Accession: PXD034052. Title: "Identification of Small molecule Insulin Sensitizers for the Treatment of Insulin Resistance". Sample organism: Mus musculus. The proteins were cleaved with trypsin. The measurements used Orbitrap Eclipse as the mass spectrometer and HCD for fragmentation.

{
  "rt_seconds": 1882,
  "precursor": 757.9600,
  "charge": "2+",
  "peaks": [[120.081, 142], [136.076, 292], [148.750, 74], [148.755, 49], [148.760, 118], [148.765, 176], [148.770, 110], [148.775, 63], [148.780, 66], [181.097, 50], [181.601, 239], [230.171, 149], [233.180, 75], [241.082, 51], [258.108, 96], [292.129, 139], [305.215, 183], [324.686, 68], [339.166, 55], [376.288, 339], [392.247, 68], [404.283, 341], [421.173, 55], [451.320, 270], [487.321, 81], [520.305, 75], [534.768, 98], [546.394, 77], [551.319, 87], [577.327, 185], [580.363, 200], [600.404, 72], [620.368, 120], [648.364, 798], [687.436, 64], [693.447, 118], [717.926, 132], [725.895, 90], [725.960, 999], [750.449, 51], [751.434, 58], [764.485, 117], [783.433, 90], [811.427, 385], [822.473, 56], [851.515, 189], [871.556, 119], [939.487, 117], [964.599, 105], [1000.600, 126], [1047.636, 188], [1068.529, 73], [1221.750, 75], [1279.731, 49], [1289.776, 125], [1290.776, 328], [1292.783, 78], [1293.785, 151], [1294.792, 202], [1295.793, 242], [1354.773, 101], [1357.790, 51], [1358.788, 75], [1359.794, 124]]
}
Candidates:
1. [TMTpro]-VM[Oxidation]ISAIEK[TMTpro] [0.99]
PTMs: a TMTpro tag on the N-terminus, oxidation on M2 and a TMTpro tag on K8
Molecular formula: C55[13C]14H121N11[15N]4O19S
Explained intensity: 38%
Bonds covered: 7 of 7
Organism: Mus musculus
Termini: one end was not made by the enzyme
Peaks accounted for: y1 (451.320); y2 (580.363); y3 (693.447); y4 (764.485); y5 (851.515); y6 (964.599); b1 (404.283); b2 (551.319); b4 (751.434); b5 (822.473); y7-CH4SO (1047.636); b2-CH4SO (487.321); b3-CH4SO (600.404); b4-CH4SO (687.436); b6-CH4SO (871.556); b7-CH4SO (1000.600); a1 (376.288); parent-CH4SO^2+ (725.960); tag ion (305.215)